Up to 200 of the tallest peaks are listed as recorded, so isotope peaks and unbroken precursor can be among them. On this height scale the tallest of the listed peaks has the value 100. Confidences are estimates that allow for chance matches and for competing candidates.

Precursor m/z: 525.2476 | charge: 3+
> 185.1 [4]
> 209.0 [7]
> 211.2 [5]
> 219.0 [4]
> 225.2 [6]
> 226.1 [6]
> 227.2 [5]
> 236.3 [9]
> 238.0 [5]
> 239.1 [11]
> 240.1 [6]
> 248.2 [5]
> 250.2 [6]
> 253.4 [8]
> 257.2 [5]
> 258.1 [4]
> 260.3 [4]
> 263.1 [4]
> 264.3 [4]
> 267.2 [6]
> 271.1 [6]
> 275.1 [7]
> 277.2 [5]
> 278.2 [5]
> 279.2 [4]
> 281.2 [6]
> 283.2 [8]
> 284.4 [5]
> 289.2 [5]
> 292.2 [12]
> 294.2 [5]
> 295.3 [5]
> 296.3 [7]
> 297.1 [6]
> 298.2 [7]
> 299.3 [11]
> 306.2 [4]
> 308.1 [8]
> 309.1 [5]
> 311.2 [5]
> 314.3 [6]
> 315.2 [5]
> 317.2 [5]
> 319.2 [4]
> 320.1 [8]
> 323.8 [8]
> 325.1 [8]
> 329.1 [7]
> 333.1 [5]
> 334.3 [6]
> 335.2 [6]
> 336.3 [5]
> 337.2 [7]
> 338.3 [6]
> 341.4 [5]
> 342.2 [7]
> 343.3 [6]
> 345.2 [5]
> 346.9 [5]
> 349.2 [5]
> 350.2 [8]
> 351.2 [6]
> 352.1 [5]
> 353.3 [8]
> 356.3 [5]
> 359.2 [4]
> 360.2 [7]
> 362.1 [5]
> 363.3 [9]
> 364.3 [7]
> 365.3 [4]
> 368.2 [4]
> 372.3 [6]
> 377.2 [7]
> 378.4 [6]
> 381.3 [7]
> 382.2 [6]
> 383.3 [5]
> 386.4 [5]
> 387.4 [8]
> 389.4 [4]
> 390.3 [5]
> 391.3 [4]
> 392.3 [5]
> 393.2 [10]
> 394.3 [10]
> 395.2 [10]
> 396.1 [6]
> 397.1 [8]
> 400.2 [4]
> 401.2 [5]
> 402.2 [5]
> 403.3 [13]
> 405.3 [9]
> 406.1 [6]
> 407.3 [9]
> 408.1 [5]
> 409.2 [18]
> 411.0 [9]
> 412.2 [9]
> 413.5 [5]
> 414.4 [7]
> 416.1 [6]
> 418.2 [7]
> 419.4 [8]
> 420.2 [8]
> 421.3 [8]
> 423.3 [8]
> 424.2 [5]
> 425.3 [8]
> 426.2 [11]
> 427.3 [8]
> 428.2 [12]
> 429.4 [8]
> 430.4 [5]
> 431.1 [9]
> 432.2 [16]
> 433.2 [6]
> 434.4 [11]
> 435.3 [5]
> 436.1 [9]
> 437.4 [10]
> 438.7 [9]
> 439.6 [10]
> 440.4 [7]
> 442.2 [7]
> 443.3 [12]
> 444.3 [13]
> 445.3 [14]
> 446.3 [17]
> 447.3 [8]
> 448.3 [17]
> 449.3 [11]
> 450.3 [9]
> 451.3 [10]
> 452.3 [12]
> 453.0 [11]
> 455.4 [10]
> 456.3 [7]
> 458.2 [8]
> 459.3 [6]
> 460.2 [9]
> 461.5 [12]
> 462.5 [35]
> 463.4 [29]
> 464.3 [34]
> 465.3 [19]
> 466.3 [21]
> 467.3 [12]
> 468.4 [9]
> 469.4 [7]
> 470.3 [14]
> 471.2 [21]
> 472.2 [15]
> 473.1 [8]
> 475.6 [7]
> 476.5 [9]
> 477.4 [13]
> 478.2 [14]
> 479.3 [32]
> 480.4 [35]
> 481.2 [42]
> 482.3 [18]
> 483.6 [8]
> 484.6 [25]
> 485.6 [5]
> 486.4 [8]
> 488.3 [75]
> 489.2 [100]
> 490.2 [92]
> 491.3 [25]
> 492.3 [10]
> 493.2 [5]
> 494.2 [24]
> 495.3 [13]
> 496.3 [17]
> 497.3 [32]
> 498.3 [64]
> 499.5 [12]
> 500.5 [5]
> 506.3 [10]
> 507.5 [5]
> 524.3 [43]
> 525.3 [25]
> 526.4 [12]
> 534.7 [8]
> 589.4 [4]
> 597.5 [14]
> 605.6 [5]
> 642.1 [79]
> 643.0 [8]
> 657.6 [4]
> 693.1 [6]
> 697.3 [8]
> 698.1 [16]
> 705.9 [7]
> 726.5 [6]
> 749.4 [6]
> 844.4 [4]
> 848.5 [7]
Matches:
1) YQDVY[Phospho]VELSHIK | 0.98
Monoisotopic mass: 1572.7225 Da; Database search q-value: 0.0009; From protein: TRIO and F-actin-binding protein (TRIOBP, Q9H2D6); Protein's organism: Homo sapiens; Measured neutral mass: 1572.721 Da; Stretches of unproven order: Y1-Q2, Y5-E7, L8-S9, H10-K12
Matched peaks:
y3	397.1
y5	597.5
y10++	642.1
b2	292.2
b3	407.3
b4	506.3
b7++	489.2
b4-H2O	488.3
b7-H2O++	480.4

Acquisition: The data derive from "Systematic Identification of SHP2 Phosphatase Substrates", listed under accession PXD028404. The sample was sourced from Homo sapiens. The sample: strain: HEK293 SHP2 knockout; material: cells; genotype: SHP2 C459S/D425A substrate-trapping mutant; treatment: EGF; extract: global, PT66 phosphotyrosine antibody and PolyMAC enrichment. The sample was digested using trypsin. How were the spectra acquired? On LTQ Orbitrap Velos, using CID. Fragment masses are of low resolution, good to about 0.5 m/z.